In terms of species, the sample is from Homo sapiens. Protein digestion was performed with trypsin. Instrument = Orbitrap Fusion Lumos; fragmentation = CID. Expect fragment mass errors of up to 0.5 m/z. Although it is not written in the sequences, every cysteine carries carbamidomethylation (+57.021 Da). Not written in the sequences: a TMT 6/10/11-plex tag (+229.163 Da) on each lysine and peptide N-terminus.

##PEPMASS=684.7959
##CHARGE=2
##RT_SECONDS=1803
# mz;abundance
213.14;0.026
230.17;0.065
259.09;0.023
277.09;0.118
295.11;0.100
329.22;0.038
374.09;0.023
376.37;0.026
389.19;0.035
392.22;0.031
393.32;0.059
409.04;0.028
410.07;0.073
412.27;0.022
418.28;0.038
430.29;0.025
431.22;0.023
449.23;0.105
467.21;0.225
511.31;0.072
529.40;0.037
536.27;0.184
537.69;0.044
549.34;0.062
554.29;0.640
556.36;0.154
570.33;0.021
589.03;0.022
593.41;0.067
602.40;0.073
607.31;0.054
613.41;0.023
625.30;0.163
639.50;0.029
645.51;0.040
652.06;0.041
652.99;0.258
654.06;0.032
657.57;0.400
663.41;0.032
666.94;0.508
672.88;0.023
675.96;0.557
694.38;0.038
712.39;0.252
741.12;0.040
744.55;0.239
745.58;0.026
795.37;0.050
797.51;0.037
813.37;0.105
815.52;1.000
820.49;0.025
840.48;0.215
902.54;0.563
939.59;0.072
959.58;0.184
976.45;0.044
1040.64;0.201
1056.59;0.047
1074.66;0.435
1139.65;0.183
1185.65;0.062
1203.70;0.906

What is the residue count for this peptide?
Residue count: 10.

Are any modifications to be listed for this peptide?
Yes. What should be reported: oxidation on M10.

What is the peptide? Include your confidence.
YYTSASGDEM(ox) (very strong)

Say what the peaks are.
277.09  y2-H2O
295.11  y2
392.22  y3-H2O
393.32  b1
449.23  y4-H2O
467.21  y4
536.27  y5-H2O
554.29  y5
556.36  b2
607.31  y6-H2O
625.30  y6
639.50  b3-H2O
657.57  b3
675.96  parent-H2O++
694.38  y7-H2O
712.39  y7
744.55  b4
745.58  b4 M+1
795.37  y8-H2O
797.51  b5-H2O
813.37  y8
815.52  b5
902.54  b6
959.58  b7
976.45  y9
1056.59  b8-H2O
1074.66  b8
1185.65  b9-H2O
1203.70  b9

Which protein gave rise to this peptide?
Heat shock protein HSP 90-alpha (HSP90AA1, P07900), residues 465 to 474.

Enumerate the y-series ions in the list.
y2, y4, y5, y6, y7, y8 and y9.

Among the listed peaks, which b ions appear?
b1, b2, b3, b4, b5, b6, b7, b8 and b9.

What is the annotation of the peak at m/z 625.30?
Ion y6 is the peak at m/z 625.30: the last 6 residues (ASGDEM), charge 1+.